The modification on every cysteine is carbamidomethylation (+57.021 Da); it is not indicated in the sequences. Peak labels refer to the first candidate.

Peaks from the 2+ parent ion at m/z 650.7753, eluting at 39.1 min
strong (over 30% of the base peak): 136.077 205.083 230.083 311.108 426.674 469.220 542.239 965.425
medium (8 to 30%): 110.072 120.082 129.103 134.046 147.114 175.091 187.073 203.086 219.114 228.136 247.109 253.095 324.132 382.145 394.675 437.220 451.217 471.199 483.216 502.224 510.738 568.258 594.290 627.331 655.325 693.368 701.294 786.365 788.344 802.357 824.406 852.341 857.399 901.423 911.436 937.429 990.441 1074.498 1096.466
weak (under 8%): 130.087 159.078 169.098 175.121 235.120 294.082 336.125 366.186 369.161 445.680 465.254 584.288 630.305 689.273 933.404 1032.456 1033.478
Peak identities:
134.05	y1 +D
205.08	y2 +A
336.13	y3 +M
701.29	y6 +HDL
990.44	y9 +AFA
311.11	b2 +YM[Oxidation]
382.15	b3 +A
369.16	b6^2 +FAH
852.34	b7 +D
426.67	b7^2
965.43	b8 +L
483.22	b8^2
1096.47	b9 +M
187.07	y2-18
247.11	b2-64
788.34	b7-64
901.42	b8-64
937.43	a8
175.09	int MA-28
203.09	int MA
219.11	int AF
253.10	int HD
324.13	int AHD
437.22	int AHDL
471.20	int FAHD
110.07	imm(H)
120.08	imm(F)
136.08	imm(Y)
Assignment: YM[Oxidation]AFAHDLMAD
Conf.: 99%
Elemental formula: C57H81N13O18S2
Calculated mass: 1299.5264 Da
Precursor mass error: +7.4 ppm
Matched intensity: 54%
Bond coverage: 8 of 10
Protein's organism: Homo sapiens
Observed mass: 1299.536 Da
Stretches of unproven order: Y1-M2, F4-A5

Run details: Taxon: Homo sapiens. Fragmentation | HCD.